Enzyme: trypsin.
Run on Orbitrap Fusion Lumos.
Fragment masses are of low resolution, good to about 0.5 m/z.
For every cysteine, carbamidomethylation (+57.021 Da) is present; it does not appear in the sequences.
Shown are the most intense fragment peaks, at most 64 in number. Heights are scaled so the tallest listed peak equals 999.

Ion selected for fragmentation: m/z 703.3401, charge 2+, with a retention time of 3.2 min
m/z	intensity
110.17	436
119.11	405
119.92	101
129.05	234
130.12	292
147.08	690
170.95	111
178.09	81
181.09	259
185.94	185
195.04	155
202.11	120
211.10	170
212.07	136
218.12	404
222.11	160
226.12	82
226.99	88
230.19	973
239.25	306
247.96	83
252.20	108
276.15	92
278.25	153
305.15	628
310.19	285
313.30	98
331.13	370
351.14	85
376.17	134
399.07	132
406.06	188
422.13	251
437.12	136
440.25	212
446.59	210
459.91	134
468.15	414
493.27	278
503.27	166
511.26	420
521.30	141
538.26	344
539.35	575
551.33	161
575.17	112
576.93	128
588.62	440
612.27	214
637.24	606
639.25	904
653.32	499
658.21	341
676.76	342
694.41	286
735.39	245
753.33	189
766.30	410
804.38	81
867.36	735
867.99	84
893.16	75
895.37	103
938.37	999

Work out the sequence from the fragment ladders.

The precursor at m/z 703.3401 with charge 2+ has a neutral mass of 1404.666 Da.

Reading the y ions from the C-terminus, with water plus a proton (19.018) as the start:
y1 147.08: +128.06 = K/Q
y2 218.12: +71.04 = A
y3 305.15: +87.03 = S
y4 406.06: +100.91 = T
y5 493.27: +87.21 = S
y6 653.32: +160.05 = C(+57.02)
y7 766.30: +112.98 = L/I
y8 867.36: +101.06 = T
y9 938.37: +71.01 = A
Interval from the last y ion to the full peptide (MH+): 467.30 = a gap (residues unknown)

Reading from the N-terminal end, the b series starts at a proton (1.007):
b2 230.19: +229.18 = perhaps D + N, or K/Q + T (order unknown)
b3 331.13: +100.94 = T
b4 468.15: +137.02 = H
b5 539.35: +71.20 = A
b7 753.33: +213.98 = perhaps D + V, or L/I + T (order unknown)

Putting the steps together: [229.18]THATLCSTSA(K/Q). This is not a full sequence. Any L could be I.

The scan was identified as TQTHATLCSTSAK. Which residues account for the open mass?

229.18 Da is TQ, whose residues add up to 229.106.
Whole peptide: calculated 1404.667 Da, measured 1404.666.

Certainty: near certain, 99%
Ions assigned: 938.37 (y9+), 230.19 (b2+), 867.36 (y8+), 147.08 (y1+), 305.15 (y3+), 539.35 (b5+), 653.32 (y6+), 110.17 (immonium H), 511.26 (a5+), 468.15 (b4+), 766.30 (y7+), 218.12 (y2+), 331.13 (b3+), 538.26 (y10++), 694.41 (precursor-H2O++), 493.27 (y5+), 735.39 (b7-H2O+), 129.05 (y1-H2O+), 612.27 (a6+), 440.25 (a4+), 753.33 (b7+), 406.06 (y4+), 551.33 (b10++), 521.30 (b5-H2O+), 202.11 (a2+), 895.37 (b8-H2O+)